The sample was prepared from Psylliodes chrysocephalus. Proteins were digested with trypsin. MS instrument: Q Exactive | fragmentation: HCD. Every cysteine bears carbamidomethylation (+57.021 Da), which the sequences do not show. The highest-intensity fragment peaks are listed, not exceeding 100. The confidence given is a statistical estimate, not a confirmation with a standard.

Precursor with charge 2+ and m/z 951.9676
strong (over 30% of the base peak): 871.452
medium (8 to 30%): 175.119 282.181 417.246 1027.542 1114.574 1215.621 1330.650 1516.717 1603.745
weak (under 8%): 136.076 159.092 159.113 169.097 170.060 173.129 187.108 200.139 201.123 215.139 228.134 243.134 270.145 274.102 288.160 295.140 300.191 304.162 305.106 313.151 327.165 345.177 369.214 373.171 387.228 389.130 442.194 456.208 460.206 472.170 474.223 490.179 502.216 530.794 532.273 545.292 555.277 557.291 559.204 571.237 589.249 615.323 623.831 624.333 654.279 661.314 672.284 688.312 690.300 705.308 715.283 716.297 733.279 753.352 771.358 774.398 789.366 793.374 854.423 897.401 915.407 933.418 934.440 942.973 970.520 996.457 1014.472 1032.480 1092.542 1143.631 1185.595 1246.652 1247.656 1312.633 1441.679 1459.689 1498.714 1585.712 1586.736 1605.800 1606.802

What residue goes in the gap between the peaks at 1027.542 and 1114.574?
Observed difference: 87.032. Matching residue: serine (S). Residue mass: 87.032.

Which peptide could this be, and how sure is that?
VSISGEDTSGVPLEDLER
Confidence: near certain

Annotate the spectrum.
871.452: y7
1027.542: y9
1114.574: y10
1330.650: y12
1516.717: y14
1603.745: y15
1215.621: y11
282.181: b3-H2O
417.246: y3
175.119: y1
532.273: y4
187.108: b2
389.130: int. SGED
970.520: y8
201.123: int. SI
1459.689: y13
387.228: b4
915.407: b10-H2O
661.314: y5
1014.472: b11-H2O
274.102: int. SGE
688.312: b7
933.418: b10
1032.480: b11
173.129: int. SI-CO
771.358: b8-H2O
555.277: b6-H2O
369.214: b4-H2O
300.191: b3
789.366: b8
774.398: y6
345.177: int. SISG
159.113: a2
243.134: int. LE
304.162: y2
854.423: y7-NH3
1312.633: y12-H2O
215.139: int. LE-CO
1441.679: y13-H2O
793.374: y15-H2O²⁺
169.097: b2-H2O
1498.714: y14-H2O

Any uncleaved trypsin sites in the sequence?
Missed cleavages: none.

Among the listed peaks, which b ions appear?
b2, b3, b4, b7, b8, b10 and b11.